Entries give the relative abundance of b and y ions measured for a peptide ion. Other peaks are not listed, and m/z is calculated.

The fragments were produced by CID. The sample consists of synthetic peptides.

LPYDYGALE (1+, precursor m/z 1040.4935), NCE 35
m_z:374.2074 ab:1 ion:b3
m_z:389.2031 ab:2 ion:y4
m_z:489.2344 ab:17 ion:b4
m_z:552.2664 ab:9 ion:y5
m_z:652.2977 ab:17 ion:b5
m_z:667.2933 ab:20 ion:y6
m_z:709.3192 ab:12 ion:b6
m_z:780.3563 ab:86 ion:b7
m_z:830.3567 ab:5 ion:y7
m_z:893.4404 ab:100 ion:b8
m_z:927.4094 ab:17 ion:y8

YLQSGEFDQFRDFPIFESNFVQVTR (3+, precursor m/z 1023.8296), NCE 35
m_z:375.2350 ab:6 ion:y3
m_z:405.2133 ab:5 ion:b3
m_z:492.2453 ab:3 ion:b4
m_z:503.2936 ab:23 ion:y4
m_z:549.2667 ab:2 ion:b5
m_z:602.3621 ab:24 ion:y5
m_z:613.8118 ab:4 ion:y10^2
m_z:670.3539 ab:3 ion:y11^2
m_z:678.3093 ab:4 ion:b6
m_z:686.3200 ab:2 ion:b11^2
m_z:718.8802 ab:44 ion:y12^2
m_z:743.8335 ab:10 ion:b12^2
m_z:749.4304 ab:23 ion:y6
m_z:792.4145 ab:14 ion:y13^2
m_z:817.3677 ab:25 ion:b13^2
m_z:825.3777 ab:4 ion:b7
m_z:849.9279 ab:5 ion:y14^2
m_z:863.4734 ab:24 ion:y7
m_z:865.8941 ab:9 ion:b14^2
m_z:922.4361 ab:39 ion:b15^2
m_z:927.9785 ab:23 ion:y15^2
m_z:940.4047 ab:11 ion:b8
m_z:950.5054 ab:57 ion:y8
m_z:995.9703 ab:25 ion:b16^2
m_z:1001.5127 ab:20 ion:y16^2
m_z:1060.4916 ab:18 ion:b17^2
m_z:1065.5420 ab:26 ion:y17^2
m_z:1068.4633 ab:4 ion:b9
m_z:1079.5480 ab:41 ion:y9
m_z:1104.0077 ab:11 ion:b18^2
m_z:1123.0554 ab:28 ion:y18^2
m_z:1161.0291 ab:11 ion:b19^2
m_z:1196.5897 ab:44 ion:y19^2
m_z:1215.5317 ab:4 ion:b10
m_z:1226.6165 ab:66 ion:y10
m_z:1234.5634 ab:20 ion:b20^2
m_z:1261.1110 ab:24 ion:y20^2
m_z:1284.0975 ab:7 ion:b21^2
m_z:1289.6217 ab:53 ion:y21^2
m_z:1333.1377 ab:100 ion:y22^2
m_z:1339.7004 ab:16 ion:y11
m_z:1348.1268 ab:17 ion:b22^2
m_z:1371.6328 ab:3 ion:b11
m_z:1397.1670 ab:34 ion:y23^2
m_z:1436.7533 ab:39 ion:y12
m_z:1448.1848 ab:21 ion:b24^2
m_z:1453.7090 ab:2 ion:y24^2
m_z:1486.6598 ab:7 ion:b12
m_z:1583.8217 ab:4 ion:y13
m_z:1633.7281 ab:28 ion:b13
m_z:1698.8486 ab:1 ion:y14
m_z:1843.8650 ab:3 ion:b15

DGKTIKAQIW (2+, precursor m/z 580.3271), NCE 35
m_z:205.0972 ab:23 ion:y1
m_z:301.1506 ab:12 ion:b3
m_z:318.1812 ab:27 ion:y2
m_z:357.7109 ab:4 ion:b7^2
m_z:402.1983 ab:18 ion:b4
m_z:421.7402 ab:5 ion:b8^2
m_z:446.2398 ab:5 ion:y3
m_z:478.2822 ab:52 ion:b9^2
m_z:494.3029 ab:16 ion:y8^2
m_z:515.2824 ab:55 ion:b5
m_z:517.2769 ab:11 ion:y4
m_z:522.8137 ab:100 ion:y9^2
m_z:643.3774 ab:16 ion:b6
m_z:645.3719 ab:29 ion:y5
m_z:714.4145 ab:12 ion:b7
m_z:758.4559 ab:61 ion:y6
m_z:842.4730 ab:45 ion:b8
m_z:859.5036 ab:82 ion:y7
m_z:955.5571 ab:54 ion:b9

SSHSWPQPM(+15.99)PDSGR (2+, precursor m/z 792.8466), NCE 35
m_z:312.1302 ab:6 ion:b3
m_z:319.1725 ab:8 ion:y3
m_z:388.1738 ab:1 ion:y7^2
m_z:399.1623 ab:6 ion:b4
m_z:434.1994 ab:2 ion:y4
m_z:452.2031 ab:3 ion:y8^2
m_z:500.7295 ab:4 ion:y9^2
m_z:527.7242 ab:2 ion:b9^2
m_z:531.2521 ab:10 ion:y5
m_z:576.2505 ab:3 ion:b10^2
m_z:585.2416 ab:27 ion:b5
m_z:593.7691 ab:6 ion:y10^2
m_z:637.2852 ab:3 ion:y11^2
m_z:677.2800 ab:3 ion:b12^2
m_z:678.2875 ab:3 ion:y6
m_z:682.2944 ab:3 ion:b6
m_z:705.8146 ab:29 ion:y12^2
m_z:749.3306 ab:17 ion:y13^2
m_z:775.3403 ab:90 ion:y7
m_z:810.3529 ab:11 ion:b7
m_z:903.3989 ab:3 ion:y8
m_z:1000.4517 ab:100 ion:y9
m_z:1054.4410 ab:8 ion:b9
m_z:1186.5310 ab:13 ion:y10
m_z:1266.5208 ab:6 ion:b11
m_z:1273.5630 ab:6 ion:y11
m_z:1410.5743 ab:1 ion:b13

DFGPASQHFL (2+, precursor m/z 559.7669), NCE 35
m_z:263.1026 ab:19 ion:b2
m_z:279.1703 ab:4 ion:y2
m_z:316.1635 ab:2 ion:y5^2
m_z:320.1241 ab:13 ion:b3
m_z:400.2085 ab:29 ion:y7^2
m_z:416.2292 ab:7 ion:y3
m_z:417.1768 ab:3 ion:b4
m_z:420.6854 ab:1 ion:b8^2
m_z:428.7192 ab:100 ion:y8^2
m_z:488.2140 ab:16 ion:b5
m_z:494.2196 ab:100 ion:b9^2
m_z:502.2534 ab:13 ion:y9^2
m_z:544.2878 ab:12 ion:y4
m_z:575.2460 ab:5 ion:b6
m_z:631.3198 ab:25 ion:y5
m_z:702.3569 ab:6 ion:y6
m_z:703.3046 ab:5 ion:b7
m_z:799.4097 ab:30 ion:y7
m_z:840.3635 ab:5 ion:b8
m_z:856.4312 ab:60 ion:y8
m_z:987.4319 ab:4 ion:b9

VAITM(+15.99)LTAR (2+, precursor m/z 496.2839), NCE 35
m_z:171.1128 ab:13 ion:b2
m_z:175.1190 ab:4 ion:y1
m_z:246.1561 ab:18 ion:y2
m_z:284.1969 ab:10 ion:b3
m_z:347.2037 ab:18 ion:y3
m_z:354.6891 ab:7 ion:y6^2
m_z:385.2445 ab:7 ion:b4
m_z:411.2311 ab:100 ion:y7^2
m_z:446.7497 ab:9 ion:y8^2
m_z:460.2878 ab:20 ion:y4
m_z:532.2800 ab:9 ion:b5
m_z:607.3232 ab:27 ion:y5
m_z:645.3640 ab:10 ion:b6
m_z:708.3709 ab:80 ion:y6
m_z:746.4117 ab:9 ion:b7
m_z:817.4488 ab:4 ion:b8
m_z:821.4550 ab:52 ion:y7
m_z:892.4921 ab:8 ion:y8

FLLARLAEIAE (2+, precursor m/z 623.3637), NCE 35
m_z:219.0975 ab:25 ion:y2
m_z:261.1598 ab:7 ion:b2
m_z:332.1816 ab:11 ion:y3
m_z:374.2438 ab:2 ion:b3
m_z:445.2809 ab:3 ion:b4
m_z:457.7766 ab:11 ion:b8^2
m_z:461.2242 ab:26 ion:y4
m_z:493.2875 ab:35 ion:y9^2
m_z:514.3186 ab:73 ion:b9^2
m_z:532.2613 ab:5 ion:y5
m_z:549.8295 ab:100 ion:y10^2
m_z:601.3820 ab:15 ion:b5
m_z:645.3454 ab:3 ion:y6
m_z:714.4661 ab:6 ion:b6
m_z:785.5032 ab:54 ion:b7
m_z:801.4465 ab:6 ion:y7
m_z:872.4836 ab:9 ion:y8
m_z:914.5458 ab:43 ion:b8
m_z:985.5677 ab:39 ion:y9
m_z:1027.6299 ab:75 ion:b9
m_z:1098.6517 ab:21 ion:y10

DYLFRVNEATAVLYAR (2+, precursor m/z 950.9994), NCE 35
m_z:392.1816 ab:2 ion:b3
m_z:409.2194 ab:1 ion:y3
m_z:522.3035 ab:1 ion:y4
m_z:681.8781 ab:2 ion:y12^2
m_z:692.4090 ab:2 ion:y6
m_z:695.3511 ab:2 ion:b5
m_z:755.4122 ab:1 ion:y13^2
m_z:793.4567 ab:2 ion:y7
m_z:794.4196 ab:2 ion:b6
m_z:811.9543 ab:2 ion:y14^2
m_z:864.4938 ab:8 ion:y8
m_z:893.4860 ab:100 ion:y15^2
m_z:908.4625 ab:1 ion:b7
m_z:993.5364 ab:2 ion:y9
m_z:1037.5051 ab:5 ion:b8
m_z:1107.5793 ab:6 ion:y10
m_z:1108.5422 ab:4 ion:b9
m_z:1206.6477 ab:7 ion:y11
m_z:1379.6954 ab:2 ion:b12
m_z:1492.7794 ab:3 ion:b13
m_z:1726.8799 ab:1 ion:b15

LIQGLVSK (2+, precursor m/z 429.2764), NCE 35
m_z:147.1128 ab:3 ion:y1
m_z:227.1754 ab:32 ion:b2
m_z:234.1448 ab:4 ion:y2
m_z:316.1923 ab:8 ion:y6^2
m_z:333.2133 ab:3 ion:y3
m_z:355.2340 ab:14 ion:b3
m_z:372.7343 ab:5 ion:y7^2
m_z:412.2554 ab:3 ion:b4
m_z:503.3188 ab:26 ion:y5
m_z:525.3395 ab:2 ion:b5
m_z:624.4079 ab:3 ion:b6
m_z:631.3774 ab:100 ion:y6
m_z:711.4399 ab:4 ion:b7
m_z:744.4614 ab:2 ion:y7